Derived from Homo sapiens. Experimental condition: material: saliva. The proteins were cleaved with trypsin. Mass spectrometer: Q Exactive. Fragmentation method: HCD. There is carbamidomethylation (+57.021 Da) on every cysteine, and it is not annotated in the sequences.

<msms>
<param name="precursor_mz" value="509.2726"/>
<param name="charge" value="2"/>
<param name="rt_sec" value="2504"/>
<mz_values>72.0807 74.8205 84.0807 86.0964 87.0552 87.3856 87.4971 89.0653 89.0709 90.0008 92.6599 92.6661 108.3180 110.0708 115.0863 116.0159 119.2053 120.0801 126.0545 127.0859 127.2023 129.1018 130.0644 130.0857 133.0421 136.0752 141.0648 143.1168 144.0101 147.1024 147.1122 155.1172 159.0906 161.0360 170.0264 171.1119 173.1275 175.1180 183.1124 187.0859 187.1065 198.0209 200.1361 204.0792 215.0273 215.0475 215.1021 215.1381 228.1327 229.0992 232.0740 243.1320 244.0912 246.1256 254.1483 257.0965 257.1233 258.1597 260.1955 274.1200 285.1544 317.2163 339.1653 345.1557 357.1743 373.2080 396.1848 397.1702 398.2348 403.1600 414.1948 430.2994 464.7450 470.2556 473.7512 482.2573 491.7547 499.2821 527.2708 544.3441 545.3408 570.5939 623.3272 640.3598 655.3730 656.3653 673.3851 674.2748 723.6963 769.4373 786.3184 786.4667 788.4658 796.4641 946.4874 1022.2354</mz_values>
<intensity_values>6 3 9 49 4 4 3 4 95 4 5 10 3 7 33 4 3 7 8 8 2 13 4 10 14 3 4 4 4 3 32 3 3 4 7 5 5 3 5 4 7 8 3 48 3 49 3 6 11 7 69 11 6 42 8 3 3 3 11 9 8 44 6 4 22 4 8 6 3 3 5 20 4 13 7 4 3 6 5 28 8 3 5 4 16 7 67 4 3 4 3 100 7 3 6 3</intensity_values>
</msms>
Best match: ACLENLGLK [secure]
Elemental formula: C43H76N12O14S | Precursor mass error: -1.8 ppm | Intensity explained: 63% | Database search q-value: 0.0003 | Protein's organism: Homo sapiens | Precursor neutral mass: 1016.531 Da
Marked peaks: imm(K-NH3) (84.0807) | imm(L/I) (86.0964) | imm(N) (87.0552) | y1-H2O (129.1018) | y1-NH3 (130.0857) | imm(C(cam)) (133.0421) | int LG-CO (143.1168) | y1 (147.1122) | int LG (171.1119) | int NL-CO (200.1361) | a2 (204.0792) | int LE-CO (215.1381) | int NL (228.1327) | b2 (232.0740) | int LE (243.1320) | int EN (244.0912) | int CL-CO (246.1256) | y2 (260.1955) | int CL (274.1200) | int NLG (285.1544) | y3 (317.2163) | int LEN-H2O (339.1653) | b3 (345.1557) | int LEN (357.1743) | int NLGL (398.2348) | int CLE (403.1600) | int ENLG (414.1948) | y4 (430.2994) | y8-H2O++ (464.7450) | int LENL (470.2556) | y8++ (473.7512) | y5 (544.3441) | y6-H2O (655.3730) | y6-NH3 (656.3653) | y6 (673.3851) | y7-NH3 (769.4373) | y7 (786.4667) | y8 (946.4874)